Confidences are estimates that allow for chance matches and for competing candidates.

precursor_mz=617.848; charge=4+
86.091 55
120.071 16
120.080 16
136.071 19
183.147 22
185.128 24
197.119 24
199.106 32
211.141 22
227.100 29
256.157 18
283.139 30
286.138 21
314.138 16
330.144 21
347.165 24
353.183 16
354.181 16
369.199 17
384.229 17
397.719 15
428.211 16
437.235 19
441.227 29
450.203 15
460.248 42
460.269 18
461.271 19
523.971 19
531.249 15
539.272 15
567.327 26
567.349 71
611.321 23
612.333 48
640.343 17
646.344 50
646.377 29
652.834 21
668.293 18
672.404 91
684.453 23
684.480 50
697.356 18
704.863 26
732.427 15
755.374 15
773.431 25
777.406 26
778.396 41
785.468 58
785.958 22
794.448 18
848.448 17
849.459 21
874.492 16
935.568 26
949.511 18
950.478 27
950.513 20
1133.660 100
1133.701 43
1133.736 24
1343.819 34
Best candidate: IAAAGLDVTSPEPLPTNHPLLTLK
Assignment confidence: 90%
Formula: C112H186N28O34; Theoretical neutral mass: 2467.3686 Da; Cleavages seen: 8 of 23; Stretches of unproven order: I1-A2, A3-G5, L6-D7, V8-S10, P11-E12, P13-L14, P15-T16, N17-H18, P19-K24
Annotation: {"b2": 185.128, "int(GLD)": 286.138, "b5": 384.229, "int(PEPL)": 437.235, "y14^3": 523.971, "y10^2": 567.327, "b7": 612.333, "y12^2": 672.404, "y6": 684.453, "y14^2": 785.468, "b9-H2O": 794.448, "y8": 935.568, "y10": 1133.660, "y12": 1343.819}

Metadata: The sample originates from Homo sapiens. Digest: trypsin. For these measurements the instrument was TripleTOF 5600.